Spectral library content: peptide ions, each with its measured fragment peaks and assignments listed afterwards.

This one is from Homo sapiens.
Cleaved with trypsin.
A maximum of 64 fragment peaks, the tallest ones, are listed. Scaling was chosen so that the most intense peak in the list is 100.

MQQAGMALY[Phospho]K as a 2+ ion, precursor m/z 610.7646
260.109[25] b2
331.144[22] int AGMA
371.138[28] b3-17
388.162[27] b3
388.174[34]
389.254[20]
390.147[17] y2
391.146[19]
413.199[10]
415.180[16]
424.162[19]
445.188[29]
457.181[26]
465.260[22]
472.211[27]
485.711[33]
499.238[28]
503.235[19] y3
504.143[23]
504.227[23]
509.233[58]
521.197[12]
527.736[34]
528.726[29]
536.731[24] y9-17^2
545.246[33] y9^2
574.265[63] y4
575.302[21]
576.219[21]
576.247[16]
579.225[15]
586.228[18]
586.763[10]
601.762[29] precursor-18^2
617.039[27]
634.279[16]
656.220[12]
673.284[26]
674.269[46]
676.284[17]
690.305[28]
693.279[33]
702.337[27]
756.338[11]
761.220[16]
762.349[47]
787.182[9]
831.376[24] b8
833.305[65]
833.358[100] y7
833.384[24]
833.406[42]
869.346[18]
881.379[14]
929.512[39]
943.435[22]
944.378[16]
944.402[51] y8-17
945.395[66]
961.396[24]
961.422[32] y8
962.426[38] y8+i
981.503[21]
1072.453[12] y9-17
Certainty: 99%

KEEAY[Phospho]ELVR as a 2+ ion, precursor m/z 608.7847
232.171[1]
327.114[1]
387.190[1] b3
458.220[1] b4
492.752[1]
512.721[1] b8-18^2
516.311[2] y4
527.228[1]
529.386[1]
538.290[1]
543.279[1]
549.732[1]
555.155[2]
559.798[2] precursor-98^2
584.147[2]
591.263[1]
600.277[3] precursor-17^2
600.768[2]
631.157[1]
641.226[1]
750.421[1]
759.357[2] y5
760.349[2]
830.300[2] b6
830.380[8] y6
830.400[2]
830.434[1]
880.286[1]
941.400[2] y7-18
941.429[5]
959.426[13] y7
973.477[1]
1070.463[3] y8-18
1071.451[1] y8-17
1088.456[4] y8
1088.481[6]
1098.457[2]
1216.563[100] precursor
Certainty: 99%

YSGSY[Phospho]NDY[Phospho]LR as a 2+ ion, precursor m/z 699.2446
113.940[3]
252.107[3]
270.205[5]
285.069[5]
288.205[4] y2
331.067[5] int SY[Phospho]
331.223[3]
344.144[5]
394.229[5]
395.157[4] b4
432.203[4]
451.268[4]
514.206[6] y3-17
519.164[4]
531.205[4]
531.231[11] y3
537.189[4]
541.759[5]
543.371[3]
545.682[6] y7^2
547.633[5]
556.188[10]
565.196[6] y8-18^2
572.157[3]
574.213[4]
591.194[5]
593.171[4]
608.295[4]
609.699[6]
611.196[3]
617.753[3]
642.273[5]
643.786[5]
646.263[7] y4
649.830[18]
651.212[4]
659.343[4]
677.800[4]
681.738[5]
687.162[3]
760.302[13] y5
770.403[3]
771.280[3]
814.203[3]
889.319[4]
930.183[4]
938.238[3]
1003.335[9] y6
1011.416[3]
1026.376[4]
1090.369[5] y7
1129.381[6] y8-18
1137.431[4]
1137.488[3]
1147.386[100] y8
1147.447[5]
1148.349[4]
1216.391[3]
1216.421[3] y9-18
1226.398[3]
1234.417[52] y9
1299.668[36]
1379.472[23]
1397.645[43]
Certainty: 99%

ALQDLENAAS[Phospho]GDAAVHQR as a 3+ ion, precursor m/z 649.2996
303.181[10] y2
411.609[11]
427.227[18]
440.241[10] y3
440.264[10]
461.725[18] y9-98^2
481.165[12]
487.225[12]
497.248[38] y10-98^2
524.261[9]
527.305[14]
532.774[36] y11-98^2
546.739[12]
549.258[14]
549.927[15]
551.734[12]
555.600[12]
556.257[11]
556.727[12]
572.757[10] y11-18^2
576.584[15]
581.918[12]
582.250[18]
583.236[15]
588.058[13]
588.637[16]
589.785[12] y12-98^2
589.843[17]
590.288[100]
601.266[13]
601.792[12]
610.345[58] y5
616.641[27] precursor-98^3
624.351[11]
626.327[10]
627.064[10]
638.777[40] y12^2
639.292[12]
644.299[11]
645.302[15]
645.814[10]
654.815[11]
664.751[10]
694.272[10]
694.301[14] y13-18^2
725.304[13]
759.836[15] y14^2
816.371[16]
823.503[13]
826.549[11]
832.396[61] y16-98^2
855.441[10]
872.875[12] y16-17^2
886.871[10]
889.938[11]
975.476[11]
993.492[16] y10-98
1100.529[11]
1420.686[30] y14-98
1535.718[87] y15-98
1615.671[26]
1633.701[48] y15
1646.752[53]
1761.763[52] y16
Certainty: 99%

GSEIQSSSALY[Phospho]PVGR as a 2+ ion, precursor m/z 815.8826
232.141[8] y2
256.115[11]
274.104[22] b3
371.195[6] int EIQ
386.206[7]
387.185[11] b4
406.240[5]
428.262[42] y4
429.279[6]
471.227[9]
497.236[13] b5-18
507.772[8]
515.247[32] b5
522.235[7]
539.248[5]
559.141[5]
593.198[5]
598.219[6]
599.197[7]
599.375[15]
613.790[13]
622.787[23] y11^2
622.804[7]
671.295[58] y5
671.313[11]
671.425[5]
673.319[6]
679.330[5] y12^2
679.346[13]
680.831[6]
689.311[28] b7
701.803[6]
733.287[6]
743.853[5] y13^2
754.844[11]
758.334[12] b8-18
780.846[5]
784.375[37] y6
784.400[13]
787.878[6]
799.462[11]
800.287[7]
805.907[6]
829.372[7] b9-18
831.319[8]
855.412[19] y7
871.362[6]
942.442[28] y8
942.451[13] b10-18
960.460[6] b10
1014.540[17]
1029.477[35] y9
1116.511[74] y10
1143.587[11]
1147.600[5]
1203.490[33] b11
1227.578[6]
1228.529[12]
1244.561[13] y11
1245.630[6]
1370.581[7]
1486.696[6] y13
1594.734[19]
1629.764[100]
Certainty: 99%